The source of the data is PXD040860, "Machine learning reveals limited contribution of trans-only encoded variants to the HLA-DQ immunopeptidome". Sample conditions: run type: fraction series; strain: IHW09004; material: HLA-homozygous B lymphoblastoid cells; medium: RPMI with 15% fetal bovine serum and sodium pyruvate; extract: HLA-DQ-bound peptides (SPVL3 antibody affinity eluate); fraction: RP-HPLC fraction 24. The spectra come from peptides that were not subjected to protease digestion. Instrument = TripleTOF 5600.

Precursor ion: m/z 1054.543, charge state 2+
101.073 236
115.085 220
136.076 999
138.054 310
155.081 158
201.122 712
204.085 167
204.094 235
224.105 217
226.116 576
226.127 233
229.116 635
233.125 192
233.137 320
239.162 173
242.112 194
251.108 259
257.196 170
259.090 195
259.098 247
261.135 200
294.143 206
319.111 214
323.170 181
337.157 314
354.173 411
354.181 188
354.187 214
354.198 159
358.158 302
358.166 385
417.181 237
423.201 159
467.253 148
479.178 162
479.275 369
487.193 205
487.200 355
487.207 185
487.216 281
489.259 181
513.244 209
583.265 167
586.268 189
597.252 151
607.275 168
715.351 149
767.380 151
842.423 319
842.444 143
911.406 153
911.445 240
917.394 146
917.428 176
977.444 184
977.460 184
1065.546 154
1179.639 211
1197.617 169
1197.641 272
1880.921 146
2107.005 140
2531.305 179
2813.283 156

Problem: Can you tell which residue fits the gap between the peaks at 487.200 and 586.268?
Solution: The spacing of 99.068 matches valine (V), whose residue mass is 99.068.

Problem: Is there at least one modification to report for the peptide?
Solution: No, there is none to report.

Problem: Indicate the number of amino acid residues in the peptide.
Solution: 17 residues.

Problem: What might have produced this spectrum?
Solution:
1. DLEEVKQKVQPYLDEFQ, confident, 99%

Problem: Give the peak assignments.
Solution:
imm. Y: 136.076
a2: 201.122
b2: 229.116
b4: 487.200
b7: 842.423
b3: 358.158
b10: 1197.641
imm. Q: 101.073
b10-18: 1179.639
y2: 294.143
b5: 586.268
y7: 911.406

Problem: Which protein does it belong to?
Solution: Apolipoprotein A-I (APOA1, P15497, Bos taurus), residues 112 to 128.

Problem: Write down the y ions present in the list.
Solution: y2 and y7.

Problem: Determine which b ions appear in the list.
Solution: b2, b3, b4, b5, b7 and b10.

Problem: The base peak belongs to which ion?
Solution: m/z 136.076 represents imm. Y, namely the immonium ion of tyrosine.